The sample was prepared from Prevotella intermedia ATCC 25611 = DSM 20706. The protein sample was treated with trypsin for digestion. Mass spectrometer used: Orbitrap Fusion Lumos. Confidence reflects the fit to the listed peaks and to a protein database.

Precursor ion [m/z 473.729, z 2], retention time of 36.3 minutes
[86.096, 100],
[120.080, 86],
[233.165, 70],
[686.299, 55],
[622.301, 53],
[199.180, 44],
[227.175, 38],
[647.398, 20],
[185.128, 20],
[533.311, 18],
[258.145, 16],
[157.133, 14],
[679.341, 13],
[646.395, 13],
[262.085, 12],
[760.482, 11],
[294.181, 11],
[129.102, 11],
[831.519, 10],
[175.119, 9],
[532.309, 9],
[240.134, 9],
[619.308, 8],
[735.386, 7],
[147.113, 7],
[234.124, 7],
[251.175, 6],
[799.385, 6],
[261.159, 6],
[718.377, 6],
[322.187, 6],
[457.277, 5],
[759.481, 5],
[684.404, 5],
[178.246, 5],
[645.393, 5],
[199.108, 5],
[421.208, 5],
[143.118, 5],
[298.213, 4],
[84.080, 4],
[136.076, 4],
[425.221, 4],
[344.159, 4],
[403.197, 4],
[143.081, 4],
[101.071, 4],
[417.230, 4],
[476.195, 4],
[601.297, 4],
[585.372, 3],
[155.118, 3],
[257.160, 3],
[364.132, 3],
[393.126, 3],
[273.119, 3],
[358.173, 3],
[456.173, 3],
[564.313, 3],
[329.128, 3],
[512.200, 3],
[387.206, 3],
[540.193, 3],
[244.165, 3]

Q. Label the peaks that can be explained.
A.
84.080,K-NH3 immonium
86.096,L/I immonium
120.080,F immonium
129.102,y1-H2O
147.113,y1
233.165,a2
261.159,b2
262.085,int. GGM(ox)
294.181,y2
393.126,int. GGM(ox)M
425.221,y3
622.301,y6-CH4SO
686.299,y6
735.386,y7-CH4SO
799.385,y7

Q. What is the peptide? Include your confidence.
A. FIGGM(ox)MFK - probable, 95%; alternatively FIGGMM(ox)FK - unlikely, 5%

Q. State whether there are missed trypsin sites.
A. None were missed.

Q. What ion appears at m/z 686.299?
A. m/z 686.299 is identified as y6, representing the last 6 residues (GGMMFK), charge 1+.

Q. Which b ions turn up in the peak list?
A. b2.

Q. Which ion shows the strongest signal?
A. m/z 86.096 is assigned as L/I immonium, that is, the immonium ion of leucine or isoleucine.